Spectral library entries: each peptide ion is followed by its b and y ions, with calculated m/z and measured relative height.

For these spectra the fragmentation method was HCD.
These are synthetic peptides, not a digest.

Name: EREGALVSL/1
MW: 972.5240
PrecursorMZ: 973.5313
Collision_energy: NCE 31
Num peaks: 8
219.13 7 y2
286.15 22 b2
415.19 28 b3
543.25 9 b5
656.34 18 b6
755.40 24 b7
842.44 54 b8
844.49 100 y8

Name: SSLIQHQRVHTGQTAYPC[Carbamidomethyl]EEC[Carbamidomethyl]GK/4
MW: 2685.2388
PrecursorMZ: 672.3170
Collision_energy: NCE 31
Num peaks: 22
147.11 2 y1
175.07 2 b2
204.13 2 y2
288.16 4 b3
364.16 11 y3
440.17 82 y7++
491.60 9 b13+++
493.21 6 y4
521.70 9 y8++
525.28 11 b14+++
548.96 6 b15+++
593.83 7 b10++
622.25 16 y5
644.35 8 b11++
736.89 26 b13++
782.28 25 y6
787.41 26 b14++
822.93 78 b15++
879.33 100 y7
904.46 25 b16++
1042.40 13 y8
1049.59 2 b9

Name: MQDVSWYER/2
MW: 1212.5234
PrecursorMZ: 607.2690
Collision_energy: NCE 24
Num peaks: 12
175.12 11 y1
304.16 11 y2
375.13 40 b3
467.22 20 y3
474.20 17 b4
561.23 4 b5
653.30 19 y4
740.34 100 y5
747.31 2 b6
839.40 26 y6
954.43 21 y7
1082.49 18 y8

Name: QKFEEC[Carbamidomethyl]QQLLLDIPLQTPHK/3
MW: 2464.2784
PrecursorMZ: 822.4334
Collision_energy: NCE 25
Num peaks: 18
147.11 7 y1
381.22 14 y3
410.74 27 y7++
467.28 6 y8++
482.27 7 y4
539.73 5 b8++
596.28 20 b9++
652.82 24 b10++
709.36 17 b11++
766.87 51 b12++
820.47 100 y7
823.42 16 b13++
933.55 9 y8
1048.58 19 y9
1161.66 20 y10
1191.55 4 b9
1274.75 7 y11
1532.74 4 b12

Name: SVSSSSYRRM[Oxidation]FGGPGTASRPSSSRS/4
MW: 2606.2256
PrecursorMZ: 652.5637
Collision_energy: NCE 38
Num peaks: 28
106.05 7 y1
187.11 32 b2
262.15 2 y2
274.14 19 b3
310.65 11 y6++
349.18 2 y3
388.70 5 y7++
432.22 2 y8++
436.22 7 y4
467.74 10 y9++
505.75 8 b9++
518.26 1 y10++
523.25 7 y5
546.77 5 y11++
595.30 8 y12++
620.30 57 y6
623.81 10 y13++
637.32 52 y18+++
652.32 15 y14++
652.81 100 b11++
663.32 6 b19+++
709.83 2 b13++
725.86 8 y15++
778.70 2 y22+++
786.86 2 b15++
837.39 2 b16++
854.40 2 b8
916.42 3 b18++

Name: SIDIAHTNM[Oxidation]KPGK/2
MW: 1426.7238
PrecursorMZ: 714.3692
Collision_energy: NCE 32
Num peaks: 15
147.11 9 y1
201.12 33 b2
204.13 8 y2
301.19 100 y3
316.15 85 b3
464.74 22 y8++
500.26 22 y9++
556.80 12 y10++
614.31 22 y11++
690.36 12 y6
738.38 11 b7
791.41 16 y7
928.47 40 y8
999.50 28 y9
1127.55 20 b10